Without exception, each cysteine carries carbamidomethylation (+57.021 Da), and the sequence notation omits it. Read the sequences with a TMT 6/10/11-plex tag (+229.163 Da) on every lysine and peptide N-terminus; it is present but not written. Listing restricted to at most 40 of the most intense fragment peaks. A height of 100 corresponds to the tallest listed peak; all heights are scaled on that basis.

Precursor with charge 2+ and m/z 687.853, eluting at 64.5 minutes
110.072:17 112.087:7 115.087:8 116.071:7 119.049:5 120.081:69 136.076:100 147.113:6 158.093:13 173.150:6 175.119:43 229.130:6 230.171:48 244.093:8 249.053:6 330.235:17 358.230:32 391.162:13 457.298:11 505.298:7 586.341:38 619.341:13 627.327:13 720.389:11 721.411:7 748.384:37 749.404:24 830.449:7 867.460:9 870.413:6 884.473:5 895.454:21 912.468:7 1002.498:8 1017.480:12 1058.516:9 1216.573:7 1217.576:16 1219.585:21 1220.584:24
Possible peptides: {"QFNEFYAAR": "99%"}
Theoretical neutral mass: 1373.6931 Da
Share of listed intensity explained: 68%
Measured neutral mass: 1373.691 Da
Residues whose order the peaks leave open: none
Assigned peaks: 136.076 -> immonium Y, 120.081 -> immonium F, 230.171 -> whole tag, 175.119 -> y1, 748.384 -> b4, 358.230 -> b1, 895.454 -> b5, 330.235 -> a1, 391.162 -> internal FNE, 158.093 -> y1-NH3, 619.341 -> b3, 627.327 -> y5, 1017.480 -> y8, 720.389 -> a4, 1058.516 -> b6, 867.460 -> a5, 244.093 -> internal NE, 505.298 -> b2, 112.087 -> immonium R-NH3, 229.130 -> y2-NH3, 870.413 -> y7

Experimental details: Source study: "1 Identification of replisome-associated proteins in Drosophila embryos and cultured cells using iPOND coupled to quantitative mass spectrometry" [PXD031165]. The origin of the sample is Drosophila melanogaster. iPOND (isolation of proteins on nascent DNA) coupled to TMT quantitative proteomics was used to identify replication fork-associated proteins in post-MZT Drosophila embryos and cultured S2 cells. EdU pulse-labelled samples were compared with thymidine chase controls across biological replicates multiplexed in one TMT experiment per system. Digestion enzyme: trypsin. Precursor fragmentation: HCD.